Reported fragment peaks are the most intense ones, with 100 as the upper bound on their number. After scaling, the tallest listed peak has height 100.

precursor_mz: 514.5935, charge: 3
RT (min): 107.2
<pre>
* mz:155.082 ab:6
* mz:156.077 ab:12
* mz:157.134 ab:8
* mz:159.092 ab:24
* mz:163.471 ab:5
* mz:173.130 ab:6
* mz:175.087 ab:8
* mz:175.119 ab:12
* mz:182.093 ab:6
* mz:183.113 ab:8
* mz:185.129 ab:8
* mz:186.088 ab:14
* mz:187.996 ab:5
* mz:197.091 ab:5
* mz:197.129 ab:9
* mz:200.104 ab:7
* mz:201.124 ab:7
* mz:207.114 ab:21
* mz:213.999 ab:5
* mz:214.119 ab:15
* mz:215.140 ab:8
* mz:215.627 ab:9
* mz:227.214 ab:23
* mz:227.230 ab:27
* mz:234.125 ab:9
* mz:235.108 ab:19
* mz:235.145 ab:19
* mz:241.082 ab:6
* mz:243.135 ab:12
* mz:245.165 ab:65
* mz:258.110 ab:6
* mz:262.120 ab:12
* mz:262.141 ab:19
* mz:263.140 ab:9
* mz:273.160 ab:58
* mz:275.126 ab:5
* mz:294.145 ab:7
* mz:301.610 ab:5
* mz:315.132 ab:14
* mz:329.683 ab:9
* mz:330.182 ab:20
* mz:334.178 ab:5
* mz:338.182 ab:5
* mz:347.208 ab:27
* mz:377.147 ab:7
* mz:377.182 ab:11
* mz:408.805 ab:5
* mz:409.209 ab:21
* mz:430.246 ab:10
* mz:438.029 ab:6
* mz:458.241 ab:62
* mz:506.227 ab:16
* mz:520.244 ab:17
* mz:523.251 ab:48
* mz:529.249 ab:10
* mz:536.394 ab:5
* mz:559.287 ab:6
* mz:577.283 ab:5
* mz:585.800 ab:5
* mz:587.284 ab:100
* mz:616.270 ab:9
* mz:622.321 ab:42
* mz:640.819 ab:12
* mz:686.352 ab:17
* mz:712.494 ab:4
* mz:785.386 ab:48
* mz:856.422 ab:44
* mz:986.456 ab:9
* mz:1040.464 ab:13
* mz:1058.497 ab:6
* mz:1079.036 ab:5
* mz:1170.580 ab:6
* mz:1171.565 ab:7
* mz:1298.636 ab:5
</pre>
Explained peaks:
- 186.088: int. GQ
- 207.114: int. AY-CO
- 214.119: int. VN
- 234.125: int. NF-CO
- 235.108: int. AY
- 235.145: int. YV-CO
- 245.165: a2
- 258.110: int. QE
- 262.120: int. NF
- 262.141: y2
- 263.140: int. YV
- 273.160: b2
- 315.132: int. GQE
- 330.182: b3
- 334.178: int. VAY
- 377.147: int. NFD
- 377.182: int. YVN
- 409.209: y3
- 430.246: a4
- 458.241: b4
- 506.227: y4-NH3
- 523.251: y4
- 559.287: a5
- 587.284: b5
- 622.321: y5
- 686.352: b6
- 785.386: y6
- 856.422: y7
Leading candidate: [+26.0157]-VFGQEVAYVNFDK
Probability: 90%
Theoretical neutral mass: 1540.7562 Da
Precursor error: +1.6 ppm
Explained intensity: 64%
Order not fixed by the main ion series: V1-F2, D12-K13

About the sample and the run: The specimen is from Danio rerio. The digestion used trypsin. Note that fragmentation was by HCD.